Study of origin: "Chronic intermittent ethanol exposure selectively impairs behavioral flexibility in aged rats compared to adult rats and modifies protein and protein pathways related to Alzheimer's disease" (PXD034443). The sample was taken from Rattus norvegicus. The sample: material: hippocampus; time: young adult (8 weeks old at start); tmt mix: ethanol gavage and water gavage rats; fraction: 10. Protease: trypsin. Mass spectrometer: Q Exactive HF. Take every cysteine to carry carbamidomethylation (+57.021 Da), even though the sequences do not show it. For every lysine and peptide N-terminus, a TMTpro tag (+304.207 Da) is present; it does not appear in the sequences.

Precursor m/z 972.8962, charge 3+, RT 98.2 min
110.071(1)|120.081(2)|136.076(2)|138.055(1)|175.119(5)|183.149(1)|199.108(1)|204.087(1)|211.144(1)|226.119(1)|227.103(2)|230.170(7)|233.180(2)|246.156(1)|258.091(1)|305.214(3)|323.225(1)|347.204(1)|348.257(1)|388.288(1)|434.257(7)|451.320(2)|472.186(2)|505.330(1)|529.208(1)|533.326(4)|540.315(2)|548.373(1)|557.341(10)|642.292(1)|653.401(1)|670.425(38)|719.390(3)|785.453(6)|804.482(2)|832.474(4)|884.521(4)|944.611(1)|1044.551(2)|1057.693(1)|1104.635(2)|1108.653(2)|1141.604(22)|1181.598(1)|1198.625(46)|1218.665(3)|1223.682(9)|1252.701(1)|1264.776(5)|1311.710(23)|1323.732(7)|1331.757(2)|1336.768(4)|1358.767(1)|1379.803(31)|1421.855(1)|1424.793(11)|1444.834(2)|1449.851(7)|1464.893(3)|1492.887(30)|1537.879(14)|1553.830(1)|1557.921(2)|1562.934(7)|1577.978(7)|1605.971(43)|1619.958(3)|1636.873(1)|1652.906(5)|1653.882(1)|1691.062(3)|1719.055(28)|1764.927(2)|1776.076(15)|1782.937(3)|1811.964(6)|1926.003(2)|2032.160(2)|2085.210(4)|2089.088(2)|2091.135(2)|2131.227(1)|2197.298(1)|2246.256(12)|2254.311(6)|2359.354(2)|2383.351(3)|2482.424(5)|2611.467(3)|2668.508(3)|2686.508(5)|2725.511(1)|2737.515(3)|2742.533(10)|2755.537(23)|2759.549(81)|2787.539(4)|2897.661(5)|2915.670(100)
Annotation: y1+ +R at 175.119; y2+ +A at 246.156; y3+ +T at 347.204; y5+ +PL at 557.341; y6+ +L at 670.425; y7+ +D at 785.453; y8+ +V at 884.521; y9+ +C at 1044.551; y10+ +P at 1141.604; y11+ +G at 1198.625; y12+ +L at 1311.710; y13+ +L at 1424.793; y14+ +L at 1537.879; y15+ +D at 1652.906; y16+ +K at 2085.210; b1+ +E at 434.257; b2+ +V at 533.326; b4+ +EG at 719.390; b5+ +L at 832.474; b6+ +K at 1264.776; b7+ +D at 1379.803; b8+ +L at 1492.887; b9+ +L at 1605.971; b10+ +L at 1719.055; b11+ +G at 1776.076; y5-NH3+ at 540.315; y6-NH3+ at 653.401; y11-NH3+ at 1181.598; a2+ at 505.330; a5+ at 804.482; a8+ at 1464.893; a9+ at 1577.978; a10+ at 1691.062; internal-LP-CO at 183.149; internal-LP at 211.144; internal-PC at 258.091; internal-PCVD at 472.186; tag ion at 305.214
Proposed sequence: EVEGLKDLLLGPCVDLPLTAR
Estimated confidence: firm
Modified residues: only the fixed ones | Formula: C118[13C]14H224N28[15N]4O38S | Calculated monoisotopic mass: 2915.6651 Da | Backbone bonds with an ion: 18 of 20 | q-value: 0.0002 | Taxon: Rattus norvegicus | Neutral mass: 2915.667 Da | Order taken from the database: E3-G4, P17-L18